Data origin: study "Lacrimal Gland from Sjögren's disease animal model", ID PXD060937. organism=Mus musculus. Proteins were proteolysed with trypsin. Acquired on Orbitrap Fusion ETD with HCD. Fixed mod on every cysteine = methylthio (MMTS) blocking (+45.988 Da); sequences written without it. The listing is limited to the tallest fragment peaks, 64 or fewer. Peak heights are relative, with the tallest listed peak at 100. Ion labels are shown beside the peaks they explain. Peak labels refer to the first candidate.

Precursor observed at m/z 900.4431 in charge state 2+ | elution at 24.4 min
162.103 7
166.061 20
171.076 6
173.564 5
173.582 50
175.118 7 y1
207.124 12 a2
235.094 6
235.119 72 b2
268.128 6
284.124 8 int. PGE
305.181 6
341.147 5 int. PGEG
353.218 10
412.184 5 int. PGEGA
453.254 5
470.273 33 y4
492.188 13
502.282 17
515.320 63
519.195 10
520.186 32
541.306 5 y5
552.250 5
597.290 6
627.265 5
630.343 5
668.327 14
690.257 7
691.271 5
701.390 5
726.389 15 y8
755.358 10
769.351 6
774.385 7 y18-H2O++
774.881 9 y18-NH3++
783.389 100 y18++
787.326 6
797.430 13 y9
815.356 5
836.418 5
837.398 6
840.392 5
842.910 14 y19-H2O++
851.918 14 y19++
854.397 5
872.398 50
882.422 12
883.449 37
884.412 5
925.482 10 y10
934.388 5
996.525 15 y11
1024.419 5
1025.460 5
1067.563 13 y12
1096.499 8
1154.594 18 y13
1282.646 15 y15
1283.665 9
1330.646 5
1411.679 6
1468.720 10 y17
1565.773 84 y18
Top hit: PHPGEGASAAQAGGAAPPTR
Match confidence: 99%
Next best: none
Modifications: none; Calculated mass: 1798.8711 Da; Mass error: +0.3 ppm; Backbone bonds with an ion: 13 of 19; Source protein: Coatomer subunit zeta-2 (Copz2, Q9JHH9); Observed mass: 1798.872 Da; Order not fixed by the main ion series: G4-E5, G6-A7, G13-A15, P17-T19